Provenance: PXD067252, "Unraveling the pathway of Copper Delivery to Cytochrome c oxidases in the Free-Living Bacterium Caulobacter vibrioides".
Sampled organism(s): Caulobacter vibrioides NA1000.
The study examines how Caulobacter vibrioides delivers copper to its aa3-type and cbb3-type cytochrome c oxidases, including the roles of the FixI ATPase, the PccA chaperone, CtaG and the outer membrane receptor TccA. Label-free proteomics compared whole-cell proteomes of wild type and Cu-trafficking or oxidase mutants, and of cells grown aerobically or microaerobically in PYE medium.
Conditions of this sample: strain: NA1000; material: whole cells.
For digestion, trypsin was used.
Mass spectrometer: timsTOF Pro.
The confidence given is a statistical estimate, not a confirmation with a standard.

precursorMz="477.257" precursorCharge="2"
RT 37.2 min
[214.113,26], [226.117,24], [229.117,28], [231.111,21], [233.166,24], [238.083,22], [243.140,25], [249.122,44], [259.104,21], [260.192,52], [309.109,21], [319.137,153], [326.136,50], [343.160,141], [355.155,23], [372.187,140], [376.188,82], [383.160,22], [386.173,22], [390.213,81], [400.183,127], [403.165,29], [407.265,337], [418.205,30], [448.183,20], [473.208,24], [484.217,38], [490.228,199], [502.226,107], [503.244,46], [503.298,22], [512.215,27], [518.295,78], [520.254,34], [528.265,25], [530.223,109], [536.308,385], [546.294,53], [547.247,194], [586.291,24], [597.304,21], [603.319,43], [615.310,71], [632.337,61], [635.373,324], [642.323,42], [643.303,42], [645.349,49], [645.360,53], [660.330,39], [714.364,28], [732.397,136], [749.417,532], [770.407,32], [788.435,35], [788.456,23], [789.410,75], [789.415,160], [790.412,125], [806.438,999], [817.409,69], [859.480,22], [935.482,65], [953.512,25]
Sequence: FGNVEFLK
Est. probability: 99%
Also possible: n/a
Monoisotopic mass: 952.5018 Da | Share of listed intensity explained: 72% | Backbone bonds with an ion: 6 of 7 | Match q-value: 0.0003 | Source protein: TonB-dependent outer membrane receptor (CCNA_01155, A0A0H3C8S1) | Protein positions: 439-446 | Taxon: Caulobacter vibrioides | Neutral mass: 952.499 Da | Stretches of unproven order: L7-K8
Peaks accounted for:
y_2 260.19
y_3 407.27
y_4 536.31
y_5 635.37
y_6 749.42
y_7 806.44
b_3 319.14
b_4 418.21
b_5 547.25
y_4-H2O 518.30
y_6-NH3 732.40
y_7-H2O 788.44
y_7-NH3 789.42
b_5-NH3 530.22
a_4 390.21
internal VE 229.12
internal NVE 343.16
internal VEF 376.19
internal GNVE 400.18
internal NVEF 490.23
y_7-NH3 isotope 790.41